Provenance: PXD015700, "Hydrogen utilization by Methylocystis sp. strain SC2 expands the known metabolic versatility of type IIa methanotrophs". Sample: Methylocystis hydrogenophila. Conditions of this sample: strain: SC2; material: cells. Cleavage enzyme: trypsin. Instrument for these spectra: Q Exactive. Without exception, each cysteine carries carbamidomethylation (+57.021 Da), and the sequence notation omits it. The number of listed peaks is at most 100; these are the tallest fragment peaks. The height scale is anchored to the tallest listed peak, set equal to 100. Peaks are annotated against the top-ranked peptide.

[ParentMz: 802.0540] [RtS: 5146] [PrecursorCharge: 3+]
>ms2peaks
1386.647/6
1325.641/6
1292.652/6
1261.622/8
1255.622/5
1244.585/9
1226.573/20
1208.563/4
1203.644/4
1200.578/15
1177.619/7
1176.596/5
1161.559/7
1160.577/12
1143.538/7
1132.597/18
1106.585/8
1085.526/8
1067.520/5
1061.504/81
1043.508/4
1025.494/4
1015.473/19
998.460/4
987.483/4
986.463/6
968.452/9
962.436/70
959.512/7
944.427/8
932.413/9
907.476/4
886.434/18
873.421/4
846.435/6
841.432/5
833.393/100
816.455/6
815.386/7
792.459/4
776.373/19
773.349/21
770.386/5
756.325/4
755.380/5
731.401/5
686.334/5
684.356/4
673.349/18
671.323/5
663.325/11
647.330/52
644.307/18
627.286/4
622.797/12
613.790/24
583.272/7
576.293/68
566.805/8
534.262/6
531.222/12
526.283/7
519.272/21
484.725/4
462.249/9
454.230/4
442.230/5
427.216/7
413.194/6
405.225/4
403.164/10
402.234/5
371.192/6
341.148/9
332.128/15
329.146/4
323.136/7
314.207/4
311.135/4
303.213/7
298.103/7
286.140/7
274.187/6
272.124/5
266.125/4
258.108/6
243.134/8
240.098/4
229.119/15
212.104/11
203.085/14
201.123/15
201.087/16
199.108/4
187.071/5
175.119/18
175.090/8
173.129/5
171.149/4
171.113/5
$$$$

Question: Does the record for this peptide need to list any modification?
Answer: None.

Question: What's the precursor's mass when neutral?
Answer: Neutral mass: 2403.140 Da; formula: (m/z − 1.00728) × 3.

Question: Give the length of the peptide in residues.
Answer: 23 residues long.

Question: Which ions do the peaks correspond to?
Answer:
175.119	y1
274.187	y2
405.225	y3
462.249	y4
519.272	y5
576.293	y6
647.330	y7
776.373	y8
833.393	y9
962.436	y10
1061.504	y11
1160.577	y12
1261.622	y13
203.085	b2
332.128	b3
403.164	b4
531.222	b5
644.307	b6
773.349	b7
886.434	b8
1015.473	b9
1143.538	b10
1244.585	b11
815.386	y9-18
944.427	y10-18
622.797	y13-17^2
686.334	y14-18^2
627.286	b6-17
756.325	b7-17
1226.573	b11-18
1325.641	b12-18
175.090	a2
987.483	a9
173.129	int TV-28
187.071	int EG
201.087	int AE
201.123	int TV
229.119	int VE
240.098	int EQ-18
243.134	int LE
258.108	int EQ
272.124	int AEA
286.140	int VEG
311.135	int EAQ-18
329.146	int EAQ
371.192	int QLE
442.230	int EAQL

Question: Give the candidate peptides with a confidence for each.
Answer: MAEAQLELEQTVVEGEAGGGMVR (confidence 99%)

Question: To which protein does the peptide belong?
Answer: Nucleoid-associated protein F7D13_14305 (F7D13_14305, A0ABX6EMT7, Methylocystis rosea), residues 17 to 39 (not unique: other genes encoding it, 1).

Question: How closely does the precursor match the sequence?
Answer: Error in ppm: -0.3 (calculated m/z 802.0543).